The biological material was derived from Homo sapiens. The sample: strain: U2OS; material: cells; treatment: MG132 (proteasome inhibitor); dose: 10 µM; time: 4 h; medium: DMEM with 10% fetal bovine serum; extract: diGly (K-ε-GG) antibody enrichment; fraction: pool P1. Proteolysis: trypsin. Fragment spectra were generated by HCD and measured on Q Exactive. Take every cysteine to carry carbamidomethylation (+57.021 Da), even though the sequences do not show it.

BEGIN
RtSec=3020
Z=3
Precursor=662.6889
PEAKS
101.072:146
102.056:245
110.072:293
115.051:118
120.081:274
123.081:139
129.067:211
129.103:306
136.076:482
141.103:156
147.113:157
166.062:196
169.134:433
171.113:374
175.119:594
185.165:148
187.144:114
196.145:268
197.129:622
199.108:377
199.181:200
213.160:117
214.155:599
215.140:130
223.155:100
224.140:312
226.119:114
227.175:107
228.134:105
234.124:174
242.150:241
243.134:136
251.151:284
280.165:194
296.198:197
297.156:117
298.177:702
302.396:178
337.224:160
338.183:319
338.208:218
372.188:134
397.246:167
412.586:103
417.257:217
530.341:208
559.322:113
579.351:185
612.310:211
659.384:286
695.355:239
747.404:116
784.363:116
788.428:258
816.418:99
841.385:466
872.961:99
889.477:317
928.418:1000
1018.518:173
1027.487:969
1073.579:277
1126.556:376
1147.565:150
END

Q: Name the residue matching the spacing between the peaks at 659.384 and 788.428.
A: Peak-to-peak difference 129.044; matches glutamate (E), residue mass 129.043.

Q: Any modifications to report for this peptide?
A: Yes. Reportable: a diglycine remnant of ubiquitin on K6 and a diglycine remnant of ubiquitin on K13.

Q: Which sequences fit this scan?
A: QIILEK(gg)EETEELK(gg)R
Confidence: 90%

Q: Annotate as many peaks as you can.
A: 101.07 (a1), 102.06 (imm(E)), 175.12 (y1), 214.16 (a2), 224.14 (b2-H2O), 242.15 (b2), 337.22 (b3-H2O), 338.21 (b3-NH3), 417.26 (y2), 530.34 (y3), 579.35 (b5-H2O), 659.38 (y4), 695.36 (y9++), 788.43 (y5), 816.42 (y11++), 872.96 (y12++), 889.48 (y6), 1018.52 (y7), 1147.57 (y8)

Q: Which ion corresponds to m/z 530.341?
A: The signal at m/z 530.341 corresponds to y3, namely the last 3 residues (LKR), charge 1+.